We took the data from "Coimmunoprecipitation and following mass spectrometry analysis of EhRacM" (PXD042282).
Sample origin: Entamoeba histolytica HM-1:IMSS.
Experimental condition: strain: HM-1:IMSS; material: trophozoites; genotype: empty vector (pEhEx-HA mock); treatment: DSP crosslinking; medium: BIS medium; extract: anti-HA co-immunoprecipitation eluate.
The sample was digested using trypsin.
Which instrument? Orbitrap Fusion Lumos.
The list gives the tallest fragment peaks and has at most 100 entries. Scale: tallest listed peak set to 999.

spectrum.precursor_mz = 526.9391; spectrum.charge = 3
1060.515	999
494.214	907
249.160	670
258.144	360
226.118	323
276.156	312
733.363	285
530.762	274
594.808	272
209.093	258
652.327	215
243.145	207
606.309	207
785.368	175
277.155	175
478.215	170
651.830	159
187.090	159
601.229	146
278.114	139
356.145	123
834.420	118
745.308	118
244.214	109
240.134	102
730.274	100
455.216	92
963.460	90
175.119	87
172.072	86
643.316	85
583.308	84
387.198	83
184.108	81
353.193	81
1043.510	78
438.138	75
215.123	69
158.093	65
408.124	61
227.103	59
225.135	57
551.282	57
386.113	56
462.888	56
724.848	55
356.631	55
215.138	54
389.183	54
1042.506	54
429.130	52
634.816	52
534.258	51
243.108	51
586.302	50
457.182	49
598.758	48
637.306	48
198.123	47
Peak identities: 276.156 = y2, 478.215 = y4, 606.309 = y5, 353.193 = y6²⁺, 834.420 = y7, 963.460 = y8, 1060.515 = y9, 530.762 = y9²⁺, 651.830 = y11²⁺, 733.363 = y12²⁺, 277.155 = b2, 652.327 = b11²⁺, 258.144 = y2-H2O, 187.090 = y3-H2O²⁺, 1042.506 = y9-H2O, 724.848 = y12-NH3²⁺, 586.302 = b10-NH3²⁺, 249.160 = a2, 209.093 = internal PE-H2O, 227.103 = internal PE, 243.145 = internal NK, 278.114 = internal YN, 356.145 = internal PEE, 455.216 = internal PEEV, 583.308 = internal PEEVK
Match: LYNKPEEVKSDEK
Certainty: 99%
Elemental formula: C69H111N17O25 | Theoretical neutral mass: 1577.7937 Da | Intensity explained: 59% | Cleavages seen: 9 of 12 | Source protein: Uncharacterized protein (EHI_083620, C4M946) | Residues: 902-914 | Protein's organism: Entamoeba histolytica | Stretches of unproven order: N3-K4, S10-D11, E12-K13